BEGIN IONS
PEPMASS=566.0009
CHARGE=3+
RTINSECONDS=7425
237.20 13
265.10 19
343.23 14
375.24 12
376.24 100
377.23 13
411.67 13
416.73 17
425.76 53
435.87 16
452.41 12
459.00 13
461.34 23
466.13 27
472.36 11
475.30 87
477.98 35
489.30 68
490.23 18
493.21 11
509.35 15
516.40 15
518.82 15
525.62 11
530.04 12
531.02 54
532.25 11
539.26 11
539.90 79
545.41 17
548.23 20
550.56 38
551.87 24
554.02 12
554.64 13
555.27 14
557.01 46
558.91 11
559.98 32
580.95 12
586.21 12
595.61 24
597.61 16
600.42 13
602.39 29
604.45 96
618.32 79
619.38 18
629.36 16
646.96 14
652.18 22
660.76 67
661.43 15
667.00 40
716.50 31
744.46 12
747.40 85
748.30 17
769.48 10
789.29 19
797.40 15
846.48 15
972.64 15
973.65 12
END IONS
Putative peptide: TYVEK[TMT6plex]VEELK[TMT6plex]
Reliability: very high
Also possible: none found
Mods: a TMT 6/10/11-plex tag on K5 and a TMT 6/10/11-plex tag on K10
Elemental formula: C72[13C]8H132N14[15N]2O23
Intensity explained: 58%
Cleavages seen: 8 of 9
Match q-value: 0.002
Order taken from the database: T1-Y2
Matched peaks: 265.10 b2; 376.24 y1; 377.23 y1 13C; 416.73 b5-H2O²⁺; 425.76 b5²⁺; 475.30 b6²⁺; 477.98 y8³⁺; 489.30 y2; 490.23 y2 13C; 493.21 b4; 539.90 b7²⁺; 559.98 precursor-H2O³⁺; 602.39 y6²⁺; 604.45 b8²⁺; 618.32 y3; 619.38 y3 13C; 660.76 b9²⁺; 667.00 y7²⁺; 716.50 y8²⁺; 747.40 y4; 748.30 y4 13C; 846.48 y5

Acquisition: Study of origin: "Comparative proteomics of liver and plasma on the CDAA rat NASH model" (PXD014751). The material is from Rattus norvegicus. The sample: strain: Han Wistar (RjHan:WI); time: 12 weeks on diet; diet: CDAA and CSAA animals mixed in one TMT plex. Protease for the digest: trypsin. The instrument was Orbitrap Fusion Lumos, and the fragmentation method was CID. Fragments were measured at unit resolution, so match them within 0.5 m/z.